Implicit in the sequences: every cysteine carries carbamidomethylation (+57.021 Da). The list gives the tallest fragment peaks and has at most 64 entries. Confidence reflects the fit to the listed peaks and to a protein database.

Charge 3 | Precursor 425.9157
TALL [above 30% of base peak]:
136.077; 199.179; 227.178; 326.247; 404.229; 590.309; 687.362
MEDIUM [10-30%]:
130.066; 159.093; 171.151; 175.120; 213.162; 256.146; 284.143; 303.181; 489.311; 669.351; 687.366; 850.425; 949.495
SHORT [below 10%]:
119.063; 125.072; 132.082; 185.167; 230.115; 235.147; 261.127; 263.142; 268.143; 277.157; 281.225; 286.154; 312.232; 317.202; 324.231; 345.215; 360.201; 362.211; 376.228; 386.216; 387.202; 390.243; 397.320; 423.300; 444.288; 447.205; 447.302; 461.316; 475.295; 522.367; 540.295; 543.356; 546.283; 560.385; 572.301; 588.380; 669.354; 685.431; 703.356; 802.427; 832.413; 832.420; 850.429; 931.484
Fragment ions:
  175.12 y1 +R
  303.18 y2 +Q
  404.23 y3 +T
  590.31 y4 +W
  687.36 y5 +P
  850.43 y6 +Y
  949.50 y7 +V
  227.18 b2 +LL
  326.25 b3 +V
  588.38 b5 +VY
  685.43 b6 +P
  286.15 y2-NH3
  386.22 y3-H2O
  387.20 y3-NH3
  572.30 y4-H2O
  669.35 y5-H2O
  832.41 y6-H2O
  931.48 y7-H2O
  560.39 a5
  185.17 internal LV-CO
  213.16 internal LV
  230.12 internal TQ
  235.15 internal VY-CO
  256.15 internal PW-CO
  261.13 internal YP
  263.14 internal VY
  284.14 internal PW
  312.23 internal LVV
  362.21 internal VVY
  447.21 internal YPW
  475.30 internal LVVY
  136.08 imm Y
  159.09 imm W
Possible peptides:
#1 LLVVYPWTQR via the M+1 peak (90%)
Elemental formula: C62H95N15O14
Calculated mass: 1273.7183 Da
Matched intensity: 74%
Cleavages seen: 8 of 9
Order not fixed by the main ion series: none

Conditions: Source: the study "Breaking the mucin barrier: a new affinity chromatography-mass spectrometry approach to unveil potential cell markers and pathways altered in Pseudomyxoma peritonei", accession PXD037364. The study covers Homo sapiens and Trypanosoma cruzi cruzi. Proteolytic enzyme: trypsin. The measurements were made on TripleTOF 6600.